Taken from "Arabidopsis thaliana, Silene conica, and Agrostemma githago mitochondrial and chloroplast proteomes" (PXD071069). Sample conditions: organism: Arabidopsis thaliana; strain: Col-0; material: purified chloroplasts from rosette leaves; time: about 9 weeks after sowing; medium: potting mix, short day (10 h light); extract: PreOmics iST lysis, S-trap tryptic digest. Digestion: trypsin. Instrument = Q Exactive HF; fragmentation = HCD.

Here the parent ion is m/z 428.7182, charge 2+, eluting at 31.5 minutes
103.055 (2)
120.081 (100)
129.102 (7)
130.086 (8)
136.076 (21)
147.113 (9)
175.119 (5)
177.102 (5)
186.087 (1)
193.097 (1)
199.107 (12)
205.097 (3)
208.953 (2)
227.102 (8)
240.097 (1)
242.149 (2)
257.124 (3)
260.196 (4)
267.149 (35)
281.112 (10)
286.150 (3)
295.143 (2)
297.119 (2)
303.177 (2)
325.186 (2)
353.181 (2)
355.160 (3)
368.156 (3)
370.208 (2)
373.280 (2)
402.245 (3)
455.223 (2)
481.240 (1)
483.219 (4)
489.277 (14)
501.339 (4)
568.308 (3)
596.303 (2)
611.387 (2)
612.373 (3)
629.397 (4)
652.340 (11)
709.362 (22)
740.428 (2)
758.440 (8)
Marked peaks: 120.08: immonium F | 709.36: y6 | 136.08: immonium Y | 489.28: y4 | 652.34: y5 | 175.12: y1 | 177.10: a2 | 205.10: b2 | 402.25: y3 | 368.16: b3 | 286.15: y2-NH3 | 303.18: y2
Potential peptides:
1) FGYSVQR: 99%
PTMs: none
Molecular formula: C39H57N11O11
Mass error: -2.4 ppm
Explained intensity: 55%
Bonds covered: 6 of 6
Observed mass: 855.422 Da
Order not shown by the fragments: none